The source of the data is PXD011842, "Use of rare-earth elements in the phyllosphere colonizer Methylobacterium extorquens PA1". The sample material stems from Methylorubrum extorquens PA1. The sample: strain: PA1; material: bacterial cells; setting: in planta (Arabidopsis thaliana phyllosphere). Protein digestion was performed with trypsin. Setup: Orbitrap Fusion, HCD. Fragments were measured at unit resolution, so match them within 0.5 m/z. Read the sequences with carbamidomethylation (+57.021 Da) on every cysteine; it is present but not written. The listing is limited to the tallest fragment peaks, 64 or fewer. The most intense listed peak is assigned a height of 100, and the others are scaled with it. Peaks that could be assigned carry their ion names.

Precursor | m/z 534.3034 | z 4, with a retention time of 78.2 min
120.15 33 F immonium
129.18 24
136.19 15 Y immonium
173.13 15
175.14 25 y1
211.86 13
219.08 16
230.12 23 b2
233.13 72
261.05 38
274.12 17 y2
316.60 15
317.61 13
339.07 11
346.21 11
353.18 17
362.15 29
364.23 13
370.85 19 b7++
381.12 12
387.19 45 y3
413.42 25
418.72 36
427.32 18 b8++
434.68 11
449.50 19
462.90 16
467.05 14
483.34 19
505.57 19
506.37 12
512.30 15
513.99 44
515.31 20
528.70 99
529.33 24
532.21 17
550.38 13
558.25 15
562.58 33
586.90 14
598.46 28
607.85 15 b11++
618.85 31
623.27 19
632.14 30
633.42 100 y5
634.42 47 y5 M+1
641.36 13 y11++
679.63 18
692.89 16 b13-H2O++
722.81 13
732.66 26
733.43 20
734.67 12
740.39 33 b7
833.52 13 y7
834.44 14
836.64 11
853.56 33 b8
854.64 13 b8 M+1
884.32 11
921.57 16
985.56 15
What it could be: {"TKLPNEGLPYTSTVVFLVR": 0.99}
Mass error: +0.5 ppm; Bond coverage: 9 of 18; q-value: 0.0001; Observed mass: 2133.184 Da